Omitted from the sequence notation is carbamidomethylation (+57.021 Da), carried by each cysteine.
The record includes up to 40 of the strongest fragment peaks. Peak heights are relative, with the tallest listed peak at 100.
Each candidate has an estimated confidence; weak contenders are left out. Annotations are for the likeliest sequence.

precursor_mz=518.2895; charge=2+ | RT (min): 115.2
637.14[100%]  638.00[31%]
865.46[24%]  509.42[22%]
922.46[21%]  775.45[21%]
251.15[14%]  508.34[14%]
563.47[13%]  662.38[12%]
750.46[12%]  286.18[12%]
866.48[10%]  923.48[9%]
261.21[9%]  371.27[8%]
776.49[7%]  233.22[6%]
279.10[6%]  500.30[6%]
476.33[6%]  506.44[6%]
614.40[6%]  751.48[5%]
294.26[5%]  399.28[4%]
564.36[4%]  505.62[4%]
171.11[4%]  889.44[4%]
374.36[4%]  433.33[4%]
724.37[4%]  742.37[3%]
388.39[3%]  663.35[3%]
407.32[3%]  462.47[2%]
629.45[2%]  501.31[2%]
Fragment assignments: {"294.26": "y2 +FK", "407.32": "y3 +L", "508.34": "y4 +T", "637.14": "y5 +E", "750.46": "y6 +L", "865.46": "y7 +D", "433.33": "y7++", "922.46": "y8 +G", "171.11": "b2 +LG", "286.18": "b3 +D", "399.28": "b4 +L", "629.45": "b6 +ET", "742.37": "b7 +L", "889.44": "b8 +F", "724.37": "b7-H2O", "371.27": "a4", "500.30": "a5", "509.42": "precursor-H2O++", "638.00": "y5 M+1", "751.48": "y6 M+1", "866.48": "y7 M+1", "923.48": "y8 M+1"}
Best candidate: LGDLETLFK
Certainty: 0.99
Next best: none
PTMs: none | Elemental formula: C48H78N10O15 | Theoretical neutral mass: 1034.5648 Da | Precursor error: -0.4 ppm | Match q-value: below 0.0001 | Precursor neutral mass: 1034.564 Da

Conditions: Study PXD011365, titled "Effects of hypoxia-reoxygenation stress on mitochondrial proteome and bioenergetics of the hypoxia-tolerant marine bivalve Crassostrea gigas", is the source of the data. The sample derives from Magallana gigas. Sample details: material: gill mitochondria; extract: phosphoprotein-enriched mitochondrial proteins. The protease used was trypsin. The data were collected using CID fragmentation. Expect fragment mass errors of up to 0.5 m/z.